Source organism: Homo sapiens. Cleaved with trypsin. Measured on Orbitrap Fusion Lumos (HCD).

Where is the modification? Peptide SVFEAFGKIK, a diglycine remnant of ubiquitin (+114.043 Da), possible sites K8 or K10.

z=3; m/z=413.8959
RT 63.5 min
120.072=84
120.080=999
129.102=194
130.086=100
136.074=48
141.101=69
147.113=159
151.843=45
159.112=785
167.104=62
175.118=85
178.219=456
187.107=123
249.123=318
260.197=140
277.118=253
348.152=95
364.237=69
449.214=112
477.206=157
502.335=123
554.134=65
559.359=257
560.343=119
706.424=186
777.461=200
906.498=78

site: K8 | peptide: SVFEAFGK(+114.04)IK. For y1 at 147.113 and y2 at 260.197, K8 gives a match and placement on K10 gives none.

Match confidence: 0.99
Ion assignments: 120.080 immonium F, 129.102 y1-18, 130.086 y1-17, 147.113 y1, 159.112 a2, 187.107 b2, 249.123 int(FE-28), 260.197 y2, 277.118 int(FE), 348.152 int(FEA), 502.335 y3, 559.359 y4, 706.424 y5, 777.461 y6, 906.498 y7